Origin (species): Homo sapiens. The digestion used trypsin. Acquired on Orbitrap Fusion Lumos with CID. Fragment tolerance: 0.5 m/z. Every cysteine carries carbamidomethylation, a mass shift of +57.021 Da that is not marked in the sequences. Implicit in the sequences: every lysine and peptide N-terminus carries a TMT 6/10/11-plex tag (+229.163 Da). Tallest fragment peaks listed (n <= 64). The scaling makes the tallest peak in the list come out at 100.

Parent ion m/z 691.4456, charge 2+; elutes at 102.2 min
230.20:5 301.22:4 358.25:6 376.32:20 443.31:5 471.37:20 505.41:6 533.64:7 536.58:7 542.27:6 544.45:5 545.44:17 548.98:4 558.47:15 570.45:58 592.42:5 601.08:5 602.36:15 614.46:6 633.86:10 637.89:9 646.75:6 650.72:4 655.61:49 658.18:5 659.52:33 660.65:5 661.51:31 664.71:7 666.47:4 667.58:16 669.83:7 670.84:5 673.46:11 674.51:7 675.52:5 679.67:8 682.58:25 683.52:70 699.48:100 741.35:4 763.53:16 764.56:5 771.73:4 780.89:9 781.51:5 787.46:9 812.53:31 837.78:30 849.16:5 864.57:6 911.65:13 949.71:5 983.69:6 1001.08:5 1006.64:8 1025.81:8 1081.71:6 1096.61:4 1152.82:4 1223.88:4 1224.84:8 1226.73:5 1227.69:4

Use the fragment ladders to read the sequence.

Given a precursor m/z of 691.4456 and a charge of 2+, the neutral mass equals 1380.877 Da.

y series | from C-terminus | start H2O + H+ (19.018):
y1 376.32: +357.30 = K(+229.16)
y2 505.41: +129.09 = E
y3 602.36: +96.95 = P
y4 699.48: +97.12 = P
y5 812.53: +113.05 = L/I
y6 911.65: +99.12 = V
y8 1081.71: +170.06 = a gap (could be A + V, or G + L/I, in either order)
The last y ion falls 300.17 short of MH+, which corresponds to A with the terminal +229.16

Starting from a proton (1.007), the b series reads from the N-terminus:
b1 301.22: +300.21 = A with the terminal +229.16
b2 358.25: +57.03 = G
b3 471.37: +113.12 = L/I
b4 570.45: +99.08 = V
b5 683.52: +113.07 = L/I
b 1006.64: +323.12 = a gap (could be C(+57.02) + Y, or H + W, in either order)
Subtract the last b ion from the whole peptide (MH+, less water): 357.23 = K(+229.16)

Spectrum assigned to AGLVIPPEK (calc. 1380.875 Da). These steps cannot tell L from I.

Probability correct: 99%
Peak labels: 301.22: b1, 358.25: b2, 376.32: y1, 443.31: a3, 471.37: b3, 505.41: y2, 570.45: b4, 602.36: y3, 682.58: parent-H2O++, 683.52: b5, 699.48: y4, 763.53: b6-NH3, 764.56: b6-NH3 13C, 812.53: y5, 911.65: y6, 1006.64: b8, 1081.71: y8